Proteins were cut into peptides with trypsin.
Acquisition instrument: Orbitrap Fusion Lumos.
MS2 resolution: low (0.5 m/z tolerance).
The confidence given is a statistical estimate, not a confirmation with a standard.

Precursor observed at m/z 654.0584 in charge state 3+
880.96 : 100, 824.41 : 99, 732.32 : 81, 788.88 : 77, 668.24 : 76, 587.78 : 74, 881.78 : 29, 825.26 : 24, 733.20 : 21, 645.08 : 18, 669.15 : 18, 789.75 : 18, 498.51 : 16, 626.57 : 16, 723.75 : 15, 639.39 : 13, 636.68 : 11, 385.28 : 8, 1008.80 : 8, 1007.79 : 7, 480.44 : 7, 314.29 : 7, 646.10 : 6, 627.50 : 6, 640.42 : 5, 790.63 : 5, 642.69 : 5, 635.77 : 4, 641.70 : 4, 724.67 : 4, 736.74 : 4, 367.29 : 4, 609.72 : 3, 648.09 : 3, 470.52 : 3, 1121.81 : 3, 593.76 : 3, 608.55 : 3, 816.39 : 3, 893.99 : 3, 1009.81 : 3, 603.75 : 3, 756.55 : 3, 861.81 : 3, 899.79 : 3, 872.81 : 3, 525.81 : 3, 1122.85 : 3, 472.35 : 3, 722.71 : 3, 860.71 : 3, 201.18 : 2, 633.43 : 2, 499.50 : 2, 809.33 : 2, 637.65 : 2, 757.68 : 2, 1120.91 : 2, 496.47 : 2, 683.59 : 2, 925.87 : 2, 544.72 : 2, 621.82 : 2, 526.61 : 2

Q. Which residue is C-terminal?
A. Lysine, symbol K.

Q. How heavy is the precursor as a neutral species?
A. The neutral mass is 1959.153 Da, from (m/z − 1.00728) × 3.

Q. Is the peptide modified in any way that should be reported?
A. None.

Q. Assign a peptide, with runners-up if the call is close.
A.
1. SLLALQGPLAASTLQHLVK (confident)

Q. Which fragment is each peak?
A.
880.96,y17++
824.41,y16++
732.32,y14++
788.88,y15++
668.24,y13++
587.78,y17+++
498.51,b5+
626.57,b6+
639.39,y12++
385.28,b4+
480.44,b5-H2O+
314.29,b3+
627.50,b6+ M+1
367.29,b4-H2O+
608.55,b6-H2O+
201.18,b2+
499.50,b5+ M+1
496.47,y4+
683.59,b7+

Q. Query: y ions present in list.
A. y4, y12, y13, y14, y15, y16 and y17.

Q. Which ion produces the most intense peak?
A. m/z 880.96 is assigned as y17++, that is, the last 17 residues (LALQGPLAASTLQHLVK), charge 2+.

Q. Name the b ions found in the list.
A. b2, b3, b4, b5, b6 and b7.